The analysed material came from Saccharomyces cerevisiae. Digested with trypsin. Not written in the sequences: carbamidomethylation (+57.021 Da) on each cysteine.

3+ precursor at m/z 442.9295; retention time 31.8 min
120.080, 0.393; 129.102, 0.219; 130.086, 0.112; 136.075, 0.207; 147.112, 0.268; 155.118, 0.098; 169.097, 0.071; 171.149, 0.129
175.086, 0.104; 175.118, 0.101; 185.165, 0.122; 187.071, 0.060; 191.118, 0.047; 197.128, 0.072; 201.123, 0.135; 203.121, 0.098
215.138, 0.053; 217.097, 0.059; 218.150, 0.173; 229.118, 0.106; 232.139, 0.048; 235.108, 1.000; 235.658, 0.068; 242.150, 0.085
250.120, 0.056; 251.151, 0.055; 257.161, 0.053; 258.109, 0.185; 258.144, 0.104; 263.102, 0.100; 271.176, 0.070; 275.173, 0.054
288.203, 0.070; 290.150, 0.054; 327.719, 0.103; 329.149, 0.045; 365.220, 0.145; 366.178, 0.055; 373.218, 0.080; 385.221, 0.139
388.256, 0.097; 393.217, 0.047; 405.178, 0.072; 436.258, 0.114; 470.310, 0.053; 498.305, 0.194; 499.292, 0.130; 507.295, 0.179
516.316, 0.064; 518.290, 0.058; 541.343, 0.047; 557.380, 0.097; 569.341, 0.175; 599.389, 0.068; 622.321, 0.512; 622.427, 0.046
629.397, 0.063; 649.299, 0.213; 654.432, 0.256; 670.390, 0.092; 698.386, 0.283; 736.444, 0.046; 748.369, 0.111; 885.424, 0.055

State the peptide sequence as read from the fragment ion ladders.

Charge 3+ and m/z 442.9295 put the neutral mass of the precursor at 1325.767 Da.

Series: y; read from: C-terminus; start: water plus a proton (19.018):
y1 147.112: +128.094 = K
y2 275.173: +128.061 = Q
y3 388.256: +113.083 = L/I
y4 516.316: +128.060 = Q
y5 629.397: +113.081 = L/I
Intact peptide (MH+) less the final y ion: 697.38 = residues left unassigned

b ladder from the N-terminus, baseline proton = 1.007:
b? 385.221: +384.214 = residues left unassigned
b? 498.305: +113.084 = L/I
b? 569.341: +71.036 = A
b? 698.386: +129.045 = E

So far the sequence reads (384.214 Da)LAELQLQK, with masses in place of the unread parts. L stands for leucine or isoleucine, which have the same mass.

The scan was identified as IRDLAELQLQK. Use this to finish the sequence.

384.214: IRD, 384.212 by calculation
Its calculated mass is 1325.767 Da, and the precursor gives 1325.767.

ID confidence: 99%
Fragment matches: b6 = 698.39, y1 = 147.11, y1-H2O = 129.10, b4 = 498.31, b5 = 569.34, b3 = 385.22, y4-NH3 = 499.29, y1-NH3 = 130.09, y2-NH3 = 258.14, y3 = 388.26, a6 = 670.39, y4 = 516.32, y5 = 629.40, b9-NH3++ = 518.29, y2 = 275.17, a4 = 470.31, y2-H2O = 257.16, a5 = 541.34